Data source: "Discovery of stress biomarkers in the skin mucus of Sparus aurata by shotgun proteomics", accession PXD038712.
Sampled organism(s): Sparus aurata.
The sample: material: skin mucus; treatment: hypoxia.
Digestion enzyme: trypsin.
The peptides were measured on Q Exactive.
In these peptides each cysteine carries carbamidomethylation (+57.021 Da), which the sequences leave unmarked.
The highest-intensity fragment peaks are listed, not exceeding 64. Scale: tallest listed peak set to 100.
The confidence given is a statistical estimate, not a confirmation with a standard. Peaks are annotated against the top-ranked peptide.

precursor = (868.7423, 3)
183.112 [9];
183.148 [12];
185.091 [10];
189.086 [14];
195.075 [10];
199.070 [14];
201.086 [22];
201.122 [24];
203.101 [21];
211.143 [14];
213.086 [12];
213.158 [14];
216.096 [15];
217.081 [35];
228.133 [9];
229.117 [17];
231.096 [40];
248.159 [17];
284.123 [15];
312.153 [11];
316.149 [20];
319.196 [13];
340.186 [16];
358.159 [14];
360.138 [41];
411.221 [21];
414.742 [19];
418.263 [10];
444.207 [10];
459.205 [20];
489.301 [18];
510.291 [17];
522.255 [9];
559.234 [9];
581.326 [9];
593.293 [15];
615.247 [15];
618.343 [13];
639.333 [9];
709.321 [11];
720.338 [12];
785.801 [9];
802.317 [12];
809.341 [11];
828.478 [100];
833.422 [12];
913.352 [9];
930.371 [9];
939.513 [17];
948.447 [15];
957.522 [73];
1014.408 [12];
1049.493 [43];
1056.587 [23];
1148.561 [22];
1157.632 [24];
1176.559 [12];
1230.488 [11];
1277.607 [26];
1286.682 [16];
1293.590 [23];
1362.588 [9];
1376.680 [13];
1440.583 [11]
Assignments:
828.478,y8
957.522,y9
217.081,b2
201.122,y4-NH3 2+
1157.632,y11
1056.587,y10
201.086,int. EA
411.221,int. PIEA
316.149,b3
414.742,y8 2+
489.301,y5
248.159,y2
510.291,int. PIEAV
939.513,y9-H2O
229.117,int. VE
1286.682,y12
340.186,int. EPI
211.143,int. PI
189.086,a2
199.070,b2-H2O
618.343,y6
319.196,y3
183.148,int. PI-CO
802.317,b7
418.263,y4
444.207,b4
581.326,int. PIEAVA
228.133,int. VQ
913.352,b8-NH3
559.234,b5
930.371,b8
Possible peptides:
- TDVQDNEQTSEAETVEPIEAVATK (prob. 0.99)
Formula: C107H174N28O47; Calculated monoisotopic mass: 2603.2086 Da; Precursor mass error: -1.4 ppm; Cleavages seen: 16 of 23; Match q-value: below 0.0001; Order taken from the database: T1-D2, N6-E7, T9-A12, P17-I18, T23-K24
Probably mixed in: TEEVEVTDLTDEDLK, charge 2, m/z 868.41; its peaks: b2 231.096, b3 360.138, b4 459.205, y6 720.338, y7 833.422, y8 948.447, y9 1049.493, y10 1148.561, y11 1277.607, y12 1376.680